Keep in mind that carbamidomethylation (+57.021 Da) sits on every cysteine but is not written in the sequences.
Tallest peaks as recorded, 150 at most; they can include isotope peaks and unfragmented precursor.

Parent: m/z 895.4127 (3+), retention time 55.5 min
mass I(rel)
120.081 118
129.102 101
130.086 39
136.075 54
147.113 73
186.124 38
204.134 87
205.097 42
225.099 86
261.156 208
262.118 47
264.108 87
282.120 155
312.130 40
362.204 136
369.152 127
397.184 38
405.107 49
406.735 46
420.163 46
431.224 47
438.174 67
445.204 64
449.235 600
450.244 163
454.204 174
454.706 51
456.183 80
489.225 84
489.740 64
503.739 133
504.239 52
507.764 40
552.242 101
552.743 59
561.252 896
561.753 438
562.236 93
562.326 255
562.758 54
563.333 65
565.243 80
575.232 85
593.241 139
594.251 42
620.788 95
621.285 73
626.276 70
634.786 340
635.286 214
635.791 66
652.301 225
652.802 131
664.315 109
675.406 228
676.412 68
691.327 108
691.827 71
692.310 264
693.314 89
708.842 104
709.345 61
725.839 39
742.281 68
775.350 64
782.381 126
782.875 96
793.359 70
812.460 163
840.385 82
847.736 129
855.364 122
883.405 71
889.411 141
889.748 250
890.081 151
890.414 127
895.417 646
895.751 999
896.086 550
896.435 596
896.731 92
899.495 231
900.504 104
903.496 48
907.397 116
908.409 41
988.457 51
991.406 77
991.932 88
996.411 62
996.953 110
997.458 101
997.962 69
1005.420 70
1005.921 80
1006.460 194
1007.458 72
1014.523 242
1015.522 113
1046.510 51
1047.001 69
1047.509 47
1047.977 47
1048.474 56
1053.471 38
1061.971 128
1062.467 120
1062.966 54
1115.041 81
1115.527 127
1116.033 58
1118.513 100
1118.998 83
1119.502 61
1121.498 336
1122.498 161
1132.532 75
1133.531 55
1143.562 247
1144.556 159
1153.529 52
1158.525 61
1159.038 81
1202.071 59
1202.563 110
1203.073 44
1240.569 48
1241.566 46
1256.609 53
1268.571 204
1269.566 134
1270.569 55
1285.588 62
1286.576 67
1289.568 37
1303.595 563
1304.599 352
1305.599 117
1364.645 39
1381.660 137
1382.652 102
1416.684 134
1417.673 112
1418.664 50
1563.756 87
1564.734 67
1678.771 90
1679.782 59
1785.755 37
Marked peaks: y1 +K at 147.113, y2 +G at 204.134, y3 +G at 261.156, y4 +T at 362.204, y5 +S at 449.235, y6 +I at 562.326, y7 +L at 675.406, y8 +H at 812.460, y8++ at 406.735, y9 +S at 899.495, y9++ at 450.244, y10 +D at 1014.523, y10++ at 507.764, y11 +E at 1143.562, y12 +C at 1303.595, y12++ at 652.301, y13 +L at 1416.684, y13++ at 708.842, y14 +F at 1563.756, y14++ at 782.381, y15 +D at 1678.771, y16++ +V at 889.411, y19++ +VTN at 1046.510, y20++ +H at 1115.041, y22++ +SS at 1202.071, b3 +SGH at 282.120, b4 +S at 369.152, b5 +S at 456.183, b6 +H at 593.241, b7 +V at 692.310, b8 +T at 793.359, b8++ at 397.184, b9 +N at 907.397, b9++ at 454.204, b10 +V at 1006.460, b10++ at 503.739, b11 +D at 1121.498, b11++ at 561.252, b12 +F at 1268.571, b12++ at 634.786, b13 +L at 1381.660, b13++ at 691.327, b16 +CED at 1785.755, b18++ +SH at 1005.420, b19++ +L at 1061.971, b20++ +I at 1118.513, y1-H2O at 129.102, y1-NH3 at 130.086, y2-H2O at 186.124, y5-H2O at 431.224, y12-H2O at 1285.588, y12-NH3 at 1286.576, b3-H2O at 264.108, b5-H2O at 438.174, b6-H2O at 575.232, b8-H2O at 775.350, b9-H2O++ at 445.204, b10-H2O at 988.457, b11-H2O++ at 552.242, b12-NH3++ at 626.276, b13-NH3 at 1364.645, b18-H2O++ at 996.411, b21-NH3++ at 1153.529, a7 at 664.315, a12 at 1240.569, p+++ at 895.417, int(HS) at 225.099, int(HSS) at 312.130, int(CED) at 405.107, immonium F at 120.081, b9++ iso1 at 454.706, b10++ iso1 at 504.239, b11-H2O++ iso1 at 552.743, b11++ iso1 at 561.753, y6 iso1 at 563.333, b12++ iso1 at 635.286, b12++ iso2 at 635.791, y12++ iso1 at 652.802, y7 iso1 at 676.412, b13++ iso1 at 691.827, b7 iso1 at 693.314, y13++ iso1 at 709.345, y14++ iso1 at 782.875, p+++ iso1 at 895.751, p+++ iso2 at 896.086, y9 iso1 at 900.504, b9 iso1 at 908.409, b18++ iso1 at 1005.921, b10 iso1 at 1007.458, y10 iso1 at 1015.522, b19++ iso1 at 1062.467, b19++ iso2 at 1062.966, b11 iso1 at 1122.498, y11 iso1 at 1144.556, y22++ iso1 at 1202.563, y22++ iso2 at 1203.073, a12 iso1 at 1241.566, b12 iso1 at 1269.566, b12 iso2 at 1270.569, y12 iso1 at 1304.599, y12 iso2 at 1305.599, b13 iso1 at 1382.652, y15 iso1 at 1679.782
Candidate: SGHSSHVTNVDFLCEDSHLISTGGK, 0.99
Formula: C112H174N34O41S | Monoisotopic mass: 2683.2296 Da | Precursor mass error: -5.0 ppm | Species: Mus musculus | Cleavage: one end was not made by the enzyme | Stretches of unproven order: S1-H3

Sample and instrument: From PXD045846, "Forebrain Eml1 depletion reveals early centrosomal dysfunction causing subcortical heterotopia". The sample derives from Mus musculus. Protein cleavage by trypsin. The mass spectrometer used was Q Exactive, with HCD as the fragmentation method.